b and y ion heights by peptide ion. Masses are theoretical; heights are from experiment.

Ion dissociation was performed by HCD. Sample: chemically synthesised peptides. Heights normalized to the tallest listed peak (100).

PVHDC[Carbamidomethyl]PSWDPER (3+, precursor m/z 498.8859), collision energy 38
175.119 29 y1
197.128 2 b2
201.111 4 y3²⁺
304.162 5 y2
305.126 4 b5²⁺
334.187 5 b3
353.652 2 b6²⁺
397.169 2 b7²⁺
401.214 100 y3
443.706 1 y7²⁺
449.214 11 b4
516.241 14 y4
609.245 16 b5
702.321 11 y5
789.353 6 y6
793.330 3 b7
886.405 1 y7

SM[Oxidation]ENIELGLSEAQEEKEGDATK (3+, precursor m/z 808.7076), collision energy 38
147.113 60 y1
235.075 100 b2
248.160 36 y2
319.198 34 y3
364.117 30 b3
434.225 7 y4
478.160 23 b4
491.246 46 y5
591.244 20 b5
603.286 21 y11²⁺
620.289 35 y6
711.323 14 y13²⁺
720.287 10 b6
748.384 38 y7
796.376 19 y15²⁺
852.918 8 y16²⁺
877.426 37 y8
1006.469 43 y9
1134.527 17 y10
1205.564 36 y11
1334.607 13 y12
1421.639 31 y13
1591.745 11 y15

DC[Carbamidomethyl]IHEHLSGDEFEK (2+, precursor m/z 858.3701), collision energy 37
147.113 64 y1
276.065 100 b2
276.155 42 y2
423.224 40 y3
453.200 13 b7²⁺
496.716 8 b8²⁺
525.227 12 b9²⁺
526.208 72 b4
531.249 2 y9²⁺
552.266 28 y4
582.741 63 b10²⁺
647.262 28 b11²⁺
655.250 84 b5
664.299 9 y11²⁺
667.293 8 y5
724.315 21 y6
792.309 67 b6
811.347 51 y7
905.393 43 b7
924.431 30 y8
992.425 9 b8
1049.447 8 b9
1061.490 38 y9
1164.474 25 b10
1190.532 14 y10
1293.516 20 b11
1327.591 9 y11
1440.585 4 b12

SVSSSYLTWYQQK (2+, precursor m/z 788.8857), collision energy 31
147.113 36 y1
187.108 65 b2
274.140 31 b3
275.171 16 y2
403.230 30 y3
566.293 56 y4
724.351 14 b7
752.373 54 y5
853.420 100 y6
966.504 66 y7
1129.568 31 y8
1216.600 28 y9
1303.632 20 y10
1390.664 52 y11

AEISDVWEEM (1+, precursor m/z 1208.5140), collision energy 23
516.230 22 b5
594.223 64 y4
615.298 100 b6
801.378 76 b7
808.318 7 y6
895.350 13 y7
930.420 90 b8
1008.434 15 y8
1059.463 87 b9

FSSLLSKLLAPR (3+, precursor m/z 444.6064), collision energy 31
175.119 12 y1
235.108 24 b2
272.172 23 y2
322.140 3 b3
343.209 58 y3
349.240 13 y6²⁺
392.756 22 y7²⁺
435.224 2 b4
449.298 41 y8²⁺
456.293 90 y4
505.840 22 y9²⁺
548.308 1 b5
549.356 66 y10²⁺
569.377 94 y5
592.872 100 y11²⁺
697.472 38 y6
763.435 2 b7
784.504 98 y7
876.519 2 b8
897.588 37 y8
1010.672 4 y9